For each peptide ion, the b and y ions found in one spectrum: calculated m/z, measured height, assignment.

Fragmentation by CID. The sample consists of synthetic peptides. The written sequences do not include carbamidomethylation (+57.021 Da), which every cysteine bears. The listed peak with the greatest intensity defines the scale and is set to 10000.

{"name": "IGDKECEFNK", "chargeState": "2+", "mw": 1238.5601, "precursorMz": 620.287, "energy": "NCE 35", "peak_list": [[261.156, 1628, "y2"], [272.142, 208, "b5++"], [286.140, 825, "b3"], [352.158, 42, "b6++"], [408.224, 3669, "y3"], [414.235, 1093, "b4"], [416.679, 38, "b7++"], [477.721, 5122, "y7++"], [535.235, 2671, "y8++"], [537.267, 1510, "y4"], [543.277, 2644, "b5"], [547.235, 535, "b9++"], [563.745, 10000, "y9++"], [697.297, 5122, "y5"], [703.308, 1362, "b6"], [826.340, 6846, "y6"], [832.351, 4688, "b7"], [954.435, 1614, "y7"], [979.419, 3972, "b8"], [1069.462, 895, "y8"], [1093.462, 3250, "b9"], [1126.483, 1089, "y9"]]}

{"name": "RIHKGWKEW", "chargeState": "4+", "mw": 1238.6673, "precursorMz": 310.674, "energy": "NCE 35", "peak_list": [[135.600, 24, "b2++"], [179.120, 59, "b4+++"], [198.127, 146, "b5+++"], [204.129, 1094, "b3++"], [205.097, 1534, "y1"], [231.621, 125, "y3++"], [260.154, 1001, "b6+++"], [268.177, 6035, "b4++"], [270.192, 2117, "b2"], [296.688, 884, "b5++"], [302.852, 2815, "b7+++"], [324.168, 2944, "y7+++"], [324.661, 2944, "y4++"], [334.140, 421, "y2"], [345.866, 10000, "b8+++"], [353.171, 601, "y5++"], [361.863, 240, "y8+++"], [389.727, 886, "b6++"], [407.251, 2920, "b3"], [417.219, 1526, "y6++"], [453.775, 2747, "b7++"], [462.235, 1376, "y3"], [485.748, 1492, "y7++"], [518.296, 255, "b8++"], [535.346, 166, "b4"], [542.290, 58, "y8++"], [592.368, 46, "b5"], [705.336, 12, "y5"], [778.447, 21, "b6"]]}

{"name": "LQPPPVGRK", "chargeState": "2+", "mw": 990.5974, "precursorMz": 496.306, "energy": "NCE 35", "peak_list": [[147.113, 51, "y1"], [230.156, 22, "y4++"], [242.150, 1171, "b2"], [278.682, 164, "y5++"], [303.214, 43, "y2"], [327.208, 181, "y6++"], [339.203, 73, "b3"], [360.235, 47, "y3"], [375.735, 10000, "y7++"], [423.253, 63, "b8++"], [436.255, 60, "b4"], [439.764, 137, "y8++"], [459.304, 132, "y4"], [533.308, 34, "b5"], [556.357, 159, "y5"], [632.377, 133, "b6"], [653.409, 276, "y6"], [689.398, 69, "b7"], [750.462, 3899, "y7"], [845.499, 232, "b8"], [878.521, 28, "y8"]]}

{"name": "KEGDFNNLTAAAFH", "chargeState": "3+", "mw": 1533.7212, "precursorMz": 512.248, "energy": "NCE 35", "peak_list": [[152.076, 3, "y2++"], [156.077, 514, "y1"], [158.087, 4, "b3++"], [187.595, 10, "y3++"], [223.113, 20, "y4++"], [258.632, 453, "y5++"], [303.145, 589, "y2"], [309.156, 1538, "y6++"], [315.166, 23, "b3"], [346.156, 113, "b6++"], [365.698, 188, "y7++"], [374.182, 977, "y3"], [403.177, 732, "b7++"], [422.719, 215, "y8++"], [430.193, 415, "b4"], [445.219, 4548, "y4"], [459.719, 4788, "b8++"], [479.741, 121, "y9++"], [510.243, 2, "b9++"], [516.257, 270, "y5"], [545.762, 1627, "b10++"], [553.275, 115, "y10++"], [577.262, 173, "b5"], [581.280, 915, "b11++"], [617.304, 10000, "y6"], [639.299, 64, "y12++"], [690.333, 133, "b13++"], [691.305, 291, "b6"], [703.820, 182, "y13++"], [730.388, 314, "y7"], [805.348, 1112, "b7"], [844.431, 53, "y8"], [918.432, 600, "b8"], [958.474, 3, "y9"], [1019.479, 91, "b9"], [1090.516, 13, "b10"], [1105.542, 10, "y10"]]}

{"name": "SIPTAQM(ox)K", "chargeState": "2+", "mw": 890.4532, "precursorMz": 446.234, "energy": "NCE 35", "peak_list": [[147.113, 22, "y1"], [201.123, 662, "b2"], [247.126, 25, "y4++"], [294.148, 17, "y2"], [298.176, 16, "b3"], [346.176, 10000, "y6++"], [399.224, 38, "b4"], [470.261, 61, "b5"], [493.244, 24, "y4"], [594.292, 54, "y5"], [598.320, 53, "b6"], [691.344, 2118, "y6"], [745.355, 77, "b7"]]}

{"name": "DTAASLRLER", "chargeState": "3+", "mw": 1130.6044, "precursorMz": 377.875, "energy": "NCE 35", "peak_list": [[175.119, 235, "y1"], [209.126, 37, "y3++"], [217.082, 2058, "b2"], [287.177, 152, "y4++"], [288.119, 333, "b3"], [304.162, 86, "y2"], [343.719, 446, "y5++"], [358.190, 67, "b7++"], [359.156, 484, "b4"], [387.235, 1418, "y6++"], [417.246, 268, "y3"], [422.754, 4001, "y7++"], [446.188, 104, "b5"], [458.272, 10000, "y8++"], [479.254, 60, "b9++"], [508.796, 162, "y9++"], [559.272, 3, "b6"], [715.373, 4, "b7"], [773.463, 5, "y6"]]}

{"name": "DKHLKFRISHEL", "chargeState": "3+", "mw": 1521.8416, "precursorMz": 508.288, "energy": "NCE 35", "peak_list": [[191.098, 68, "b3++"], [243.121, 2076, "y4++"], [244.129, 1895, "b2"], [261.145, 362, "y2"], [311.687, 99, "b5++"], [381.188, 223, "b3"], [398.203, 591, "y3"], [451.248, 7871, "y7++"], [485.235, 1682, "y4"], [494.272, 1168, "b4"], [515.296, 641, "y8++"], [519.814, 177, "b8++"], [563.330, 495, "b9++"], [571.838, 3596, "y9++"], [598.320, 217, "y5"], [631.859, 5919, "b10++"], [640.367, 10000, "y10++"], [696.381, 4803, "b11++"], [704.415, 315, "y11++"], [754.421, 276, "y6"], [769.436, 307, "b6"], [901.489, 349, "y7"], [925.537, 9, "b7"], [1029.584, 532, "y8"], [1038.621, 23, "b8"], [1142.668, 104, "y9"]]}

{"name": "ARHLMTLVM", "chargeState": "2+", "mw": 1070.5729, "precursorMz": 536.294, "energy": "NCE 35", "peak_list": [[150.058, 5, "y1"], [228.146, 64, "b2"], [249.127, 656, "y2"], [305.168, 21, "b5++"], [355.692, 256, "b6++"], [362.211, 94, "y3"], [365.204, 54, "b3"], [412.234, 3801, "b7++"], [461.768, 10000, "b8++"], [463.258, 285, "y4"], [478.288, 364, "b4"], [500.775, 118, "y8++"], [594.299, 124, "y5"], [609.329, 613, "b5"], [707.383, 34, "y6"], [710.377, 380, "b6"], [823.461, 1581, "b7"], [844.442, 124, "y7"], [922.529, 555, "b8"]]}

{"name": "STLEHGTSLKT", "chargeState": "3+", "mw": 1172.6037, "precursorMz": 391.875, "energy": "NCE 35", "peak_list": [[120.066, 100, "y1"], [124.584, 1, "y2++"], [181.126, 6, "y3++"], [189.087, 1207, "b2"], [224.642, 30, "y4++"], [248.160, 43, "y2"], [275.166, 12, "y5++"], [284.640, 281, "b5++"], [302.171, 51, "b3"], [313.151, 11, "b6++"], [361.245, 52, "y3"], [363.674, 125, "b7++"], [372.206, 180, "y7++"], [407.190, 16, "b8++"], [431.214, 25, "b4"], [436.727, 986, "y8++"], [448.277, 200, "y4"], [463.733, 21, "b9++"], [493.269, 10000, "y9++"], [527.780, 202, "b10++"], [543.793, 621, "y10++"], [549.324, 603, "y5"], [568.273, 14, "b5"], [606.346, 207, "y6"], [625.294, 15, "b6"], [726.342, 16, "b7"], [743.405, 32, "y7"], [813.374, 7, "b8"], [872.447, 22, "y8"], [926.458, 38, "b9"]]}

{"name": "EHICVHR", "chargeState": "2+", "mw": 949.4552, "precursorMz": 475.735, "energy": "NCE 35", "peak_list": [[175.119, 2876, "y1"], [267.109, 3850, "b2"], [286.142, 398, "y4++"], [312.178, 4324, "y2"], [320.150, 128, "b5++"], [342.684, 1064, "y5++"], [380.193, 4629, "b3"], [388.679, 354, "b6++"], [411.214, 8188, "y6++"], [411.246, 8188, "y3"], [540.224, 236, "b4"], [571.277, 9146, "y4"], [639.292, 1997, "b5"], [684.361, 10000, "y5"], [776.351, 2164, "b6"], [821.420, 31, "y6"]]}

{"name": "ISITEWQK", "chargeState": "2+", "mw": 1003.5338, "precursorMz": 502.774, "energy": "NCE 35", "peak_list": [[147.113, 340, "y1"], [201.123, 3701, "b2"], [275.171, 718, "y2"], [314.207, 1005, "b3"], [346.174, 585, "y5++"], [415.255, 1108, "b4"], [446.232, 4592, "y7++"], [461.251, 2095, "y3"], [544.298, 1160, "b5"], [590.293, 2111, "y4"], [691.341, 7798, "y5"], [730.377, 1385, "b6"], [804.425, 10000, "y6"], [858.436, 1533, "b7"], [891.457, 4478, "y7"]]}

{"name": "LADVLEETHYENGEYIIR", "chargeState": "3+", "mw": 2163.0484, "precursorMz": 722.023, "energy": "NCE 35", "peak_list": [[282.679, 60, "y4++"], [288.203, 430, "y2"], [300.155, 1050, "b3"], [347.200, 215, "y5++"], [375.711, 76, "y6++"], [399.224, 826, "b4"], [401.287, 310, "y3"], [432.732, 176, "y7++"], [497.254, 261, "y8++"], [512.308, 1024, "b5"], [564.350, 1118, "y4"], [578.785, 527, "y9++"], [641.350, 999, "b6"], [647.315, 1688, "y10++"], [650.806, 1813, "b11++"], [693.393, 2123, "y5"], [707.828, 1255, "b12++"], [736.339, 193, "b13++"], [750.414, 1133, "y6"], [762.360, 1436, "y12++"], [770.393, 450, "b7"], [800.860, 1159, "b14++"], [826.881, 6167, "y13++"], [864.457, 1372, "y7"], [871.441, 456, "b8"], [882.392, 462, "b15++"], [883.423, 8428, "y14++"], [932.957, 2739, "y15++"], [938.934, 536, "b16++"], [990.471, 10000, "y16++"], [993.500, 230, "y8"], [1008.500, 331, "b9"], [1025.990, 944, "y17++"], [1156.563, 130, "y9"], [1171.563, 278, "b10"], [1300.606, 142, "b11"], [1394.670, 55, "y11"], [1414.649, 48, "b12"]]}

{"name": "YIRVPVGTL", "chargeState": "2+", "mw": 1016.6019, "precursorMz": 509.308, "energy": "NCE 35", "peak_list": [[233.150, 392, "y2"], [266.666, 1, "b4++"], [277.155, 572, "b2"], [290.171, 423, "y3"], [315.192, 27, "b5++"], [364.726, 75, "b6++"], [371.235, 59, "y7++"], [389.239, 53, "y4"], [393.237, 42, "b7++"], [427.777, 12, "y8++"], [433.256, 776, "b3"], [443.761, 10000, "b8++"], [486.292, 1716, "y5"], [532.324, 1338, "b4"], [585.361, 551, "y6"], [629.377, 99, "b5"], [728.445, 2274, "b6"], [741.462, 2456, "y7"], [785.467, 837, "b7"], [854.546, 42, "y8"], [886.515, 1650, "b8"]]}

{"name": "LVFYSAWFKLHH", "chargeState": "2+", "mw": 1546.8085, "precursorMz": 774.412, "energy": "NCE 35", "peak_list": [[360.228, 1052, "b3"], [406.220, 6553, "y3"], [434.235, 1161, "y6++"], [469.753, 1531, "y7++"], [523.292, 1216, "b4"], [534.315, 3376, "y4"], [571.805, 1733, "b9++"], [594.801, 2585, "y9++"], [681.361, 7437, "b6"], [681.383, 7437, "y5"], [696.877, 4531, "b11++"], [717.870, 1968, "y11++"], [867.440, 10000, "b7"], [867.462, 10000, "y6"], [938.500, 3081, "y7"], [1014.508, 1924, "b8"], [1025.532, 6479, "y8"], [1255.687, 8638, "b10"], [1335.663, 2491, "y10"], [1392.746, 6909, "b11"]]}